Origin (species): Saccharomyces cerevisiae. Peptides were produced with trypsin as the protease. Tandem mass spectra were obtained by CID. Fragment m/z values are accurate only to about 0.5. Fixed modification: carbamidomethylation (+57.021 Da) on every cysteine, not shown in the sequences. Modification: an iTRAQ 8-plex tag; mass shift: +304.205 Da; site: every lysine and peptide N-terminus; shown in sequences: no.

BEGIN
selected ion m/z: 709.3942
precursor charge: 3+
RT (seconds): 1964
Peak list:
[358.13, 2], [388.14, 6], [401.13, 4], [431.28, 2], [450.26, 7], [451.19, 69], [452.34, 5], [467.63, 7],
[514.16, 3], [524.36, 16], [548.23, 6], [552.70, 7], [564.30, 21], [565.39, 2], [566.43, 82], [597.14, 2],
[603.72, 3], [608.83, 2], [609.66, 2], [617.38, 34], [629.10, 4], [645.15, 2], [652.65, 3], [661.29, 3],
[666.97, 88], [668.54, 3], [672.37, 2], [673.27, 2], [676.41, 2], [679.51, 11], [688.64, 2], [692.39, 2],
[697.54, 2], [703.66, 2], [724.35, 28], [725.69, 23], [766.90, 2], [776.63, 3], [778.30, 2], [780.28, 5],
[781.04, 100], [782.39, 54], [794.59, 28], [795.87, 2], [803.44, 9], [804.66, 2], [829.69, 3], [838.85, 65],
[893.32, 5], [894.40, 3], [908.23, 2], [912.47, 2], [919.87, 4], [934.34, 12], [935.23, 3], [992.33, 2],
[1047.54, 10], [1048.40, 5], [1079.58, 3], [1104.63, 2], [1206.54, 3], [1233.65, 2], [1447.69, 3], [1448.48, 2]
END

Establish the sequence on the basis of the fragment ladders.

The neutral mass calculated from the precursor m/z 709.3942 and charge 3+ is 2125.161 Da.

y ladder, starting at 19.018 for water plus a proton, read from the C-terminus:
y1 451.19: +432.17 = K(+304.21)
y2 566.43: +115.24 = D
y3 679.51: +113.08 = L/I
y4 794.59: +115.08 = D
y? 1079.58: +284.99 = a gap consistent with E + R, or V + W
Gap from the last y ion to MH+: 1046.59 = a gap of unknown composition

Series: b; read from: N-terminus; start: a proton (1.007):
b? 803.44: +802.43 = a gap of unknown composition
b? 934.34: +130.90 = M
b? 1047.54: +113.20 = L/I
b? 1104.63: +57.09 = G
b? 1233.65: +129.02 = E
b? 1447.69: +214.04 = a gap consistent with D + V, or L/I + T
Subtract the last b ion from the whole peptide (MH+, less water): 660.47 = a gap of unknown composition

Across the two ladders, b 1233.65 to the complement of y 794.59: 98.94 = V

Putting the steps together: <802.43>MLGEVDLDK. This is not a full sequence. I and L are not distinguished.

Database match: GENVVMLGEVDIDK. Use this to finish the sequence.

- [+304.2054]-GENVV: calculated 802.449, observed 802.43
Calculated mass 2125.155 Da; observed 2125.161 Da.

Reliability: confident
Fragment ions: b12^2 = 781.04, b10^2 = 666.97, y2 = 566.43, y1 = 451.19, b13^2 = 838.85, b9^2 = 617.38, y4 = 794.59, b11^2 = 724.35, b7^2 = 524.36, b6 = 934.34, y3 = 679.51, b7 = 1047.54, b5 = 803.44, y2-18 = 548.23, y1 13C = 452.34, b7 13C = 1048.40, b6 13C = 935.23, y7 = 1079.58, b11 = 1447.69, b8 = 1104.63, b9 = 1233.65